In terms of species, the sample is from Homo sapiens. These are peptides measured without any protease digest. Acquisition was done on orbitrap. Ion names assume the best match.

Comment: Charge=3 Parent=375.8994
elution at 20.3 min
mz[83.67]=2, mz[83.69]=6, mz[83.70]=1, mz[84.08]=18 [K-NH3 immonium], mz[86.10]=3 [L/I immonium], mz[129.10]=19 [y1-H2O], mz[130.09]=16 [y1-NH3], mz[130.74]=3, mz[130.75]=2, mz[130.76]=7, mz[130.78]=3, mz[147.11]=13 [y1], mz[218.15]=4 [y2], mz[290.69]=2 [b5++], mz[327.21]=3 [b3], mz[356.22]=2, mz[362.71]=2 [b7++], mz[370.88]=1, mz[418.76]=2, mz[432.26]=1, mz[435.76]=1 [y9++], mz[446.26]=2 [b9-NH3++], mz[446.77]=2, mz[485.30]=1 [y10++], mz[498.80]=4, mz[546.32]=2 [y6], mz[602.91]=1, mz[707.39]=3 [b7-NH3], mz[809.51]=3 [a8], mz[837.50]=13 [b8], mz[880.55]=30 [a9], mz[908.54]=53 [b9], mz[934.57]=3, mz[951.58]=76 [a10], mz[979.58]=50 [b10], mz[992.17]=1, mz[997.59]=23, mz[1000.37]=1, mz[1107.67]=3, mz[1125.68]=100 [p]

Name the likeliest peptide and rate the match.
RVAPRSGLAAK
Certainty: near certain

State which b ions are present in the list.
b3, b5, b7, b8, b9 and b10.

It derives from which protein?
Deoxyuridine 5'-triphosphate nucleotidohydrolase, mitochondrial (DUT, P33316), residues 169 to 179.

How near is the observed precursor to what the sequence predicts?
Error -1.3 ppm vs. calculated m/z 375.8999.

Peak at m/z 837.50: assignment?
The signal at m/z 837.50 is annotated b8: the first 8 residues (RVAPRSGL), charge 1+.